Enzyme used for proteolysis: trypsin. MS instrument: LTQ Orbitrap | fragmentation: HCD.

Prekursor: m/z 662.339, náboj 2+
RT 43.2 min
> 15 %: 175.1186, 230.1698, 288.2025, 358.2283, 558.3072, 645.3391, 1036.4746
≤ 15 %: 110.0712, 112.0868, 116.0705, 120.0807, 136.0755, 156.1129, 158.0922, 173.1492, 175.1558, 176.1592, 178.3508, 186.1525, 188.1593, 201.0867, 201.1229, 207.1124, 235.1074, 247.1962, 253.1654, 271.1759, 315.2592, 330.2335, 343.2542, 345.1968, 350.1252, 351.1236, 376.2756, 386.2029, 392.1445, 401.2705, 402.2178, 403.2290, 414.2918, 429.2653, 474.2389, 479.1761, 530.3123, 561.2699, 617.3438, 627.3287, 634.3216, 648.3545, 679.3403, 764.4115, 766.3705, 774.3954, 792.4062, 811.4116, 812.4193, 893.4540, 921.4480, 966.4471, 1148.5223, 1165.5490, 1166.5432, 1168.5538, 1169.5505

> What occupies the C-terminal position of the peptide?
Arginine [R].

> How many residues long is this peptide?
A total of 9 residues.

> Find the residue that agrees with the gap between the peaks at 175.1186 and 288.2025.
The spacing comes out at 113.0839. That corresponds to leucine or isoleucine (L/I), residue mass 113.0841.

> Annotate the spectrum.
175.12	y1 +R
288.20	y2 +L
403.23	y3 +D
679.34	y5 +FE
766.37	y6 +S
966.45	y8 +AE
358.23	b1 +[+229.1629]-Q
429.27	b2 +A
558.31	b3 +E
645.34	b4 +S
792.41	b5 +F
921.45	b6 +E
1036.47	b7 +D
158.09	y1-NH3
271.18	y2-NH3
386.20	y3-NH3
627.33	b4-H2O
774.40	b5-H2O
330.23	a1
401.27	a2
530.31	a3
617.34	a4
764.41	a5
893.45	a6
201.09	int(AE)
207.11	int(SF-CO)
235.11	int(SF)
392.14	int(FED)
479.18	int(SFED)
112.09	imm. R-NH3
120.08	imm. F
230.17	intact tag

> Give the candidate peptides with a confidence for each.
[+229.1629]-QAESFEDLR
Posterior probability: 99%

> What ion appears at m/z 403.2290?
mz=403.2290; ion=y3; description=the last 3 residues (DLR), charge 1+